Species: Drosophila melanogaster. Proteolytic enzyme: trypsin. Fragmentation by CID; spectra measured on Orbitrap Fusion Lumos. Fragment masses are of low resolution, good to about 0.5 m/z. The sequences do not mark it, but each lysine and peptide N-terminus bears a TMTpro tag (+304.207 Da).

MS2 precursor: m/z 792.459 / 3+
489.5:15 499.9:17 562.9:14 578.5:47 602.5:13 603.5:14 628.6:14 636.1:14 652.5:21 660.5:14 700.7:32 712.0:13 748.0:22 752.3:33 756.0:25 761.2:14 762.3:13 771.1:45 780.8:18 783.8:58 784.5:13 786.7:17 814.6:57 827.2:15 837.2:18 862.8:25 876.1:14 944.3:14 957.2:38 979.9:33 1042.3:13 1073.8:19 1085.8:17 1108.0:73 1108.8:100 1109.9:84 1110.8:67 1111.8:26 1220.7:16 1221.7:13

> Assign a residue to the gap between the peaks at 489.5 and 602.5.
The gap equals 113.0 and corresponds to leucine or isoleucine (L/I), which has a residue mass of 113.1.

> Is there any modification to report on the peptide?
No, there is none to report.

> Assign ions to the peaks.
652.5 (y4), 578.5 (y6^2), 636.1 (y7^2), 700.7 (y8^2), 837.2 (y11^2), 944.3 (y13^2), 979.9 (y14^2), 489.5 (b2), 602.5 (b3), 1220.7 (b9), 827.2 (b10^2), 862.8 (b11^2), 1221.7 (b9 iso1)

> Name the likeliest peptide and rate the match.
LALTTGDEDKASGGK [almost certain]

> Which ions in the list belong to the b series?
b2, b3, b9, b10 and b11.

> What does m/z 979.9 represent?
m/z 979.9 represents y14^2, namely the last 14 residues (ALTTGDEDKASGGK), charge 2+.

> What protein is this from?
RNA helicase (Rs1, Q7JQN4), residues 601 to 615.

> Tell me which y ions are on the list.
y4, y6, y7, y8, y11, y13 and y14.